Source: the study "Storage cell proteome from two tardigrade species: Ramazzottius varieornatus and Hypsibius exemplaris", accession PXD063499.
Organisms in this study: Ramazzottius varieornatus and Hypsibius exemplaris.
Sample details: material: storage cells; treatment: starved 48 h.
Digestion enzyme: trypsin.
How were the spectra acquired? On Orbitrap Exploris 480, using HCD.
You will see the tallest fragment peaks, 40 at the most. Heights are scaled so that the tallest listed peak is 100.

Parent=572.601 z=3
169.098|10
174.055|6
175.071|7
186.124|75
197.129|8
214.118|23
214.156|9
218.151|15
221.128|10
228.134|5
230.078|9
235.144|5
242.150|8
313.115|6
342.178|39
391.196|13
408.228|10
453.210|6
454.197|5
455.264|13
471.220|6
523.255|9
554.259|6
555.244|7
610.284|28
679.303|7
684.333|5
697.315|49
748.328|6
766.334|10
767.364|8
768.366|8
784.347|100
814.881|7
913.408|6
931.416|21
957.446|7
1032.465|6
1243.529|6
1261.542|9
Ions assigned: internal SS = 175.071; a2 = 186.124; b2 = 214.118; internal QL-CO = 214.156; y2 = 218.151; internal VQ = 228.134; internal GGD = 230.078; internal QL = 242.150; b3 = 342.178; y3-NH3 = 391.196; y3 = 408.228; b4 = 455.264; y4 = 523.255; y5 = 610.284; y6-H2O = 679.303; b7 = 684.333; y6 = 697.315; y7-H2O = 766.334; b8-H2O = 767.364; y7 = 784.347; y8-H2O = 913.408; y8 = 931.416; y9 = 1032.465; y12-H2O = 1243.529; y12 = 1261.542
Sequences that fit: {"NVQLGGDTFSSSDW[Trp->Kynurenin]AK": "very likely"}
Chemical formula: C73H110N20O28
Explained intensity: 83%
Bond coverage: 11 of 15
Residues whose order the peaks leave open: N1-V2, G5-D7, A15-K16